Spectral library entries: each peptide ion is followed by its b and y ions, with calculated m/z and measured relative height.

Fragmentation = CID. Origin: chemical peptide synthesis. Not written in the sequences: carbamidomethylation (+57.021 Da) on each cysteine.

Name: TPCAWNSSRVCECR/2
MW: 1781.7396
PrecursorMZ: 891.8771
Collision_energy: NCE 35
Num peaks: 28
335.15 100 y2
359.14 10 b3
430.18 24 b4
464.19 5 y3
527.23 11 y8 2+
530.74 3 b9 2+
580.27 3 b10 2+
584.25 7 y9 2+
616.25 9 b5
624.22 22 y4
677.29 25 y10 2+
712.81 17 y11 2+
723.29 36 y5
724.81 6 b12 2+
730.30 31 b6
792.83 84 y12 2+
817.33 13 b7
841.35 39 y13 2+
879.39 2 y6
966.42 9 y7
1053.46 3 y8
1060.46 21 b9
1159.53 8 b10
1167.50 2 y9
1319.56 21 b11
1353.58 2 y10
1448.60 95 b12
1608.64 16 b13

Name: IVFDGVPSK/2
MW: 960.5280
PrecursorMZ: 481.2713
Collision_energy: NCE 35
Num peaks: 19
147.11 1 y1
213.16 31 b2
234.14 1 y2
244.15 1 y5 2+
301.66 1 y6 2+
331.20 16 y3
360.23 3 b3
375.20 4 y7 2+
424.73 1 y8 2+
430.27 1 y4
475.26 2 b4
487.29 3 y5
532.28 1 b5
602.31 7 y6
631.34 9 b6
728.40 1 b7
749.38 100 y7
815.43 1 b8
848.45 3 y8

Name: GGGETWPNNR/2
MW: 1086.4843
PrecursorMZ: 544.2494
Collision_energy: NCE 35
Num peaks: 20
172.07 1 b3
175.12 1 y1
289.16 1 y2
301.11 5 b4
343.67 1 y5 2+
394.20 1 y6 2+
402.16 10 b5
403.20 5 y3
458.72 3 y7 2+
487.23 5 y8 2+
500.26 100 y4
515.74 3 y9 2+
588.24 31 b6
685.29 4 b7
686.34 27 y5
787.38 16 y6
799.34 1 b8
913.38 1 b9
916.43 1 y7
973.45 1 y8

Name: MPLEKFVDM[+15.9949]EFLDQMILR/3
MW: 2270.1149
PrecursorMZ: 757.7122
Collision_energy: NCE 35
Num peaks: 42
229.10 3 b2
288.20 12 y2
300.16 2 b5 2+
330.70 2 y5 2+
342.18 7 b3
388.21 1 y6 2+
401.29 20 y3
423.23 6 b7 2+
471.23 8 b4
480.75 6 b8 2+
518.29 9 y8 2+
532.33 23 y4
554.26 7 b9 2+
599.32 9 b5
618.79 29 b10 2+
656.33 19 y10 2+
660.39 50 y5
692.32 70 b11 2+
746.39 39 b6
748.86 100 b12 2+
763.37 2 y12 2+
775.41 75 y6
806.38 29 b13 2+
836.91 7 y13 2+
845.46 19 b7
870.40 22 b14 2+
888.50 60 y7
900.95 19 y14 2+
935.92 13 b15 2+
960.49 19 b8
1022.02 39 y16 2+
1035.57 19 y8
1049.01 19 b17 2+
1070.54 70 y17 2+
1107.52 4 b9
1164.61 9 y9
1236.56 11 b10
1311.64 6 y10
1383.63 5 b11
1496.72 1 b12
1611.74 1 b13
1672.81 1 y13

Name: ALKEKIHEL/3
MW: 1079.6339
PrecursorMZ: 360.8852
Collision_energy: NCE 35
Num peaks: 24
132.10 9 y1
157.12 28 b3 2+
185.13 11 b2
199.61 1 y3 2+
256.15 2 y4 2+
261.14 3 y2
285.68 3 b5 2+
313.22 2 b3
320.19 7 y5 2+
342.23 6 b6 2+
384.72 3 y6 2+
398.20 5 y3
410.76 42 b7 2+
442.27 4 b4
448.76 100 y7 2+
475.28 63 b8 2+
505.31 53 y8 2+
511.29 7 y4
570.36 2 b5
639.38 1 y5
683.45 1 b6
768.43 4 y6
820.50 1 b7
896.52 1 y7

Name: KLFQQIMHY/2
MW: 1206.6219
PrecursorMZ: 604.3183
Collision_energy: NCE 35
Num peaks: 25
182.08 1 y1
242.19 5 b2
259.16 1 b4 2+
282.14 1 y4 2+
319.14 36 y2
323.19 1 b5 2+
346.17 1 y5 2+
379.73 1 b6 2+
389.25 4 b3
410.19 1 y6 2+
445.25 1 b7 2+
450.18 18 y3
483.73 4 y7 2+
513.78 100 b8 2+
517.31 5 b4
540.27 2 y8 2+
563.26 11 y4
645.37 4 b5
691.32 9 y5
758.46 19 b6
819.38 9 y6
889.50 78 b7
966.45 40 y7
1026.56 4 b8
1079.53 27 y8

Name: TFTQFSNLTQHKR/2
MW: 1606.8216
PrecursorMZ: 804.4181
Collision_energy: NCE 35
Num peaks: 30
249.12 6 b2
303.21 12 y2
350.17 4 b3
391.74 1 y6 2+
440.27 29 y3
478.23 3 b4
492.27 1 y8 2+
565.81 11 y9 2+
568.33 31 y4
625.30 8 b5
629.84 11 y10 2+
653.31 7 b11 2+
669.38 59 y5
680.36 100 y11 2+
712.33 3 b6
717.36 3 b12 2+
753.89 14 y12 2+
782.46 76 y6
826.37 2 b7
896.51 36 y7
939.46 11 b8
983.54 98 y8
1040.50 3 b9
1130.61 64 y9
1168.56 5 b10
1258.67 11 y10
1305.62 12 b11
1359.71 12 y11
1433.72 33 b12
1506.78 1 y12

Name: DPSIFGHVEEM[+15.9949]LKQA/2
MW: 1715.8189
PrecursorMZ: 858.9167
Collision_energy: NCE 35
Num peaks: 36
300.12 1 b3
346.21 2 y3
413.20 1 b4
427.21 1 b8 2+
459.29 1 y4
482.24 1 y8 2+
550.77 1 y9 2+
556.26 1 b10 2+
560.27 3 b5
579.28 1 y10 2+
606.33 2 y5
617.29 3 b6
629.77 6 b11 2+
652.82 2 y11 2+
686.32 3 b12 2+
709.36 4 y12 2+
735.37 3 y6
750.36 5 b13 2+
752.88 10 y13 2+
754.35 5 b7
801.40 100 y14 2+
814.39 26 b14 2+
853.42 1 b8
864.41 1 y7
963.48 3 y8
982.46 6 b9
1100.54 4 y9
1111.51 4 b10
1157.56 6 y10
1258.54 5 b11
1304.63 7 y11
1371.62 13 b12
1417.71 1 y12
1499.72 6 b13
1504.75 1 y13
1601.80 1 y14

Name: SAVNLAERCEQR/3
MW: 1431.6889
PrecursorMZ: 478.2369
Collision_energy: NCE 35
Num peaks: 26
159.08 10 b2
175.12 1 y1
258.14 5 b3
296.63 1 y4 2+
303.18 7 y2
372.19 1 b4
374.68 7 y5 2+
421.23 1 b8 2+
432.22 1 y3
439.20 8 y6 2+
474.72 1 y7 2+
485.27 2 b5
501.25 1 b9 2+
531.26 11 y8 2+
556.31 1 b6
565.77 1 b10 2+
588.28 52 y9 2+
592.25 2 y4
629.80 3 b11 2+
637.82 100 y10 2+
673.34 5 y11 2+
685.35 1 b7
748.35 1 y5
841.45 1 b8
1001.48 1 b9
1130.53 1 b10

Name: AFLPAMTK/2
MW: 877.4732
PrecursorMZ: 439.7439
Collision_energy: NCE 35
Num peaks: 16
147.11 1 y1
219.11 54 b2
248.16 1 y2
274.15 1 y5 2+
330.69 9 y6 2+
332.20 44 b3
379.20 1 y3
404.23 2 y7 2+
429.25 1 b4
450.24 1 y4
500.29 1 b5
547.29 100 y5
631.33 1 b6
660.37 86 y6
732.37 1 b7
807.44 1 y7

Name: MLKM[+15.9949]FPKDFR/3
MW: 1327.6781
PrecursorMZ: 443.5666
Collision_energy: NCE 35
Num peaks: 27
175.12 2 y1
187.12 1 b3 2+
219.11 1 y3 2+
245.13 8 b2
260.63 1 b4 2+
283.16 1 y4 2+
322.19 100 y2
331.68 4 y5 2+
334.17 1 b5 2+
373.23 2 b3
382.70 2 b6 2+
405.22 1 y6 2+
437.21 7 y3
446.74 2 b7 2+
478.74 8 y7 2+
504.26 92 b8 2+
520.26 1 b4
542.78 77 y8 2+
565.31 4 y4
577.79 1 b9 2+
599.33 50 y9 2+
662.36 3 y5
667.33 2 b5
764.38 5 b6
809.43 3 y6
892.48 1 b7
956.47 1 y7

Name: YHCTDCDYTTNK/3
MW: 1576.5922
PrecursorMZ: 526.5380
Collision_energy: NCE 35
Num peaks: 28
231.08 1 b3 2+
232.13 1 y4 2+
261.16 2 y2
301.13 4 b2
313.66 5 y5 2+
339.12 11 b5 2+
362.20 18 y3
371.17 3 y6 2+
419.14 20 b6 2+
451.19 18 y7 2+
461.16 3 b3
463.25 48 y4
476.65 45 b7 2+
508.70 100 y8 2+
558.18 34 b8 2+
562.21 4 b4
608.71 11 b9 2+
626.31 30 y5
659.23 5 b10 2+
677.23 14 b5
707.77 2 y11 2+
716.25 2 b11 2+
741.34 19 y6
837.27 3 b6
901.37 5 y7
952.29 8 b7
1016.40 1 y8
1115.36 1 b8

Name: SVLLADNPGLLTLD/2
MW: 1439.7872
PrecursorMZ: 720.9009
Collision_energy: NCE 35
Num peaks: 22
247.13 21 y2
300.19 23 b3
348.18 32 y3
413.28 45 b4
461.26 39 y4
484.31 42 b5
574.34 9 y5
599.34 83 b6
631.37 13 y6
713.38 11 b7
728.42 63 y7
810.44 4 b8
842.46 100 y8
867.46 11 b9
957.49 59 y9
980.54 71 b10
1028.53 65 y10
1093.63 84 b11
1141.61 26 y11
1194.67 54 b12
1254.69 2 y12
1307.76 1 b13

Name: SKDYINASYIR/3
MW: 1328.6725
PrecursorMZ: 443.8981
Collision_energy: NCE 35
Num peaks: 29
144.61 1 y2 2+
166.08 1 b3 2+
175.12 9 y1
216.13 10 b2
226.14 12 y3 2+
269.65 23 y4 2+
288.20 43 y2
304.16 9 b5 2+
305.17 22 y5 2+
331.16 11 b3
361.18 48 b6 2+
362.19 59 y6 2+
396.70 72 b7 2+
418.73 13 y7 2+
440.21 1 b8 2+
451.27 100 y3
494.22 15 b4
500.27 5 y8 2+
521.75 7 b9 2+
538.30 93 y4
578.29 9 b10 2+
607.31 55 b5
609.34 52 y5
621.83 4 y10 2+
721.35 19 b6
723.38 19 y6
792.39 7 b7
836.46 1 y7
1042.48 1 b9